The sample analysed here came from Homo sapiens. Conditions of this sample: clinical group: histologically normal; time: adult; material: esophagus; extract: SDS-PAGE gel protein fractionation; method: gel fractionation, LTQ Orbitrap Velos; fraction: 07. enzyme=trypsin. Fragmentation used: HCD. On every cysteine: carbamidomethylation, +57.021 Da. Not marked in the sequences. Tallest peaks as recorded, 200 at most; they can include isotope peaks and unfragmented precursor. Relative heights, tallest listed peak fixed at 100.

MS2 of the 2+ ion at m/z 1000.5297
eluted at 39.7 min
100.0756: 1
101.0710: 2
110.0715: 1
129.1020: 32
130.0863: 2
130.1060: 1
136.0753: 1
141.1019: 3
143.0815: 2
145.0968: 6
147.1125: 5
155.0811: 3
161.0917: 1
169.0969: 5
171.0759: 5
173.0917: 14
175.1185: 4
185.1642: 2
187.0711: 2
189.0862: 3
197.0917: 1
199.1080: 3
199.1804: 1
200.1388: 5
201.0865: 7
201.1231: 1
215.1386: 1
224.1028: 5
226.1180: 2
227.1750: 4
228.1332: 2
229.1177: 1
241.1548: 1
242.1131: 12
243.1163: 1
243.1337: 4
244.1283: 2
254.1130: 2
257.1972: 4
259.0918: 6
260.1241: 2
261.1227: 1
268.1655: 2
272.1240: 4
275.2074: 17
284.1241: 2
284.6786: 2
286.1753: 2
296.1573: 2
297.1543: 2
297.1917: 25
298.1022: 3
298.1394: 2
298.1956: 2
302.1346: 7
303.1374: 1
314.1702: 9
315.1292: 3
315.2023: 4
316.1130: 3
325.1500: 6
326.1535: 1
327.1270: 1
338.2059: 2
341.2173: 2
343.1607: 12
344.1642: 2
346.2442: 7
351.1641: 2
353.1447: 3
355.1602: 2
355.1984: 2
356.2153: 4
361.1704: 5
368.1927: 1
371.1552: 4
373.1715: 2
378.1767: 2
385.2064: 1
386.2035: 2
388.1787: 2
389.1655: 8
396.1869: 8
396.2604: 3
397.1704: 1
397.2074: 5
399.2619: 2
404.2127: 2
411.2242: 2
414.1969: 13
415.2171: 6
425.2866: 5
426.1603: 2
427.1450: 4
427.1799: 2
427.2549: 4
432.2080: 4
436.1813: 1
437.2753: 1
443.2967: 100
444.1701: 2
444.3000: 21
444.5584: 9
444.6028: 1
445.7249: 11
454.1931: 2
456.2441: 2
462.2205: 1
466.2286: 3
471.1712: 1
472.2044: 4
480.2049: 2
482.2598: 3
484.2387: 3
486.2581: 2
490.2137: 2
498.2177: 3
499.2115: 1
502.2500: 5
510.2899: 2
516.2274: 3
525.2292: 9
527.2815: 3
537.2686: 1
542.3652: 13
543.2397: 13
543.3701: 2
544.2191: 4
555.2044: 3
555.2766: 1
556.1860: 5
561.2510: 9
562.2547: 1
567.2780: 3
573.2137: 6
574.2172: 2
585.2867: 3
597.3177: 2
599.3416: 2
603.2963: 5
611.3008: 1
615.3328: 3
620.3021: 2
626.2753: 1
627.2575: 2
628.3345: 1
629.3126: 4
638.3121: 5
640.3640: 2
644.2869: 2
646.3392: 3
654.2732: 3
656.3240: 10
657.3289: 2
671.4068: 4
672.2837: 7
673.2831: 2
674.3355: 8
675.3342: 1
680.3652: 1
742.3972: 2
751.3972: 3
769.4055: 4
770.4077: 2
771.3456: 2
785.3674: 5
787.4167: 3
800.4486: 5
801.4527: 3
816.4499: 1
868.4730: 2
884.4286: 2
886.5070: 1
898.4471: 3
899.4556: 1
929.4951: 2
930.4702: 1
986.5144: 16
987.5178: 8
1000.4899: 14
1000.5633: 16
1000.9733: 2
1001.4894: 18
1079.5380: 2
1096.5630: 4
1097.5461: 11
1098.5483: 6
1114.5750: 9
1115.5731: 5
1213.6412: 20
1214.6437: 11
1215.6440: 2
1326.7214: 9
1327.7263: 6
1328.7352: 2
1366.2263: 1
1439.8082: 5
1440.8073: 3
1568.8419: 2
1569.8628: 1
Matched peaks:
- y1 +K, 147.1125
- y2 +K, 275.2074
- y3 +A, 346.2442
- y4 +P, 443.2967
- y5 +V, 542.3652
- y6 +E, 671.4068
- y7 +E, 800.4486
- y8 +E, 929.4951
- y9 +G, 986.5144
- y10 +Q, 1114.5750
- y11 +V, 1213.6412
- y12 +L, 1326.7214
- y13 +L, 1439.8082
- y14 +E, 1568.8419
- b2 +AT, 173.0917
- b3 +S, 260.1241
- b4 +T, 361.1704
- b5 +A, 432.2080
- b6 +E, 561.2510
- b7 +L, 674.3355
- b8 +L, 787.4167
- y1-H2O, 129.1020
- y1-NH3, 130.0863
- y2-H2O, 257.1972
- y4-H2O, 425.2866
- y10-H2O, 1096.5630
- y10-NH3, 1097.5461
- b2-H2O, 155.0811
- b3-H2O, 242.1131
- b4-H2O, 343.1607
- b5-H2O, 414.1969
- b6-H2O, 543.2397
- b7-H2O, 656.3240
- b8-H2O, 769.4055
- b9-H2O, 868.4730
- a2, 145.0968
- a5, 404.2127
- a7, 646.3392
- internal PA-CO, 141.1019
- internal TS-CO, 161.0917
- internal PA, 169.0969
- internal TS-H2O, 171.0759
- internal GE, 187.0711
- internal TS, 189.0862
- internal LL-CO, 199.1804
- internal AK, 200.1388
- internal AE, 201.0865
- internal EV-CO, 201.1231
- internal EL-CO, 215.1386
- internal LL, 227.1750
- internal VQ, 228.1332
- internal EV, 229.1177
- internal EL, 243.1337
- internal EE, 259.0918
- internal VPA, 268.1655
- internal TAE-H2O, 284.1241
- internal AEL-H2O, 296.1573
- internal PAK, 297.1917
- internal GEE-H2O, 298.1022
- internal TAE, 302.1346
- internal AEL, 314.1702
- internal QGE, 315.1292
- internal GEE, 316.1130
- internal ELL-H2O, 338.2059
- internal LVQ, 341.2173
- internal ELL, 356.2153
- internal STAE, 389.1655
- internal VPAK, 396.2604
- internal EVPA, 397.2074
- internal TAEL, 415.2171
- internal AELL, 427.2549
- internal QGEE, 444.1701
- imm. Q, 101.0710
- y1-H2O isotope, 130.1060
- b3-H2O isotope, 243.1163
- internal PAK isotope, 298.1956
- internal TAE isotope, 303.1374
- b4-H2O isotope, 344.1642
- y4 isotope, 444.3000
- y5 isotope, 543.3701
- b6 isotope, 562.2547
- b7-H2O isotope, 657.3289
- b7 isotope, 675.3342
- b8-H2O isotope, 770.4077
- y7 isotope, 801.4527
- y9 isotope, 987.5178
- y10-NH3 isotope, 1098.5483
- y10 isotope, 1115.5731
- y11 isotope, 1214.6437
- y11 2nd isotope, 1215.6440
- y12 isotope, 1327.7263
- y12 2nd isotope, 1328.7352
- y13 isotope, 1440.8073
Best hit: ATSTAELLVQGEEEVPAKK, high, 99%
PTMs: none; Elemental formula: C86H146N22O32; Theoretical neutral mass: 1999.0474 Da; Intensity explained: 66%; Protein's organism: Homo sapiens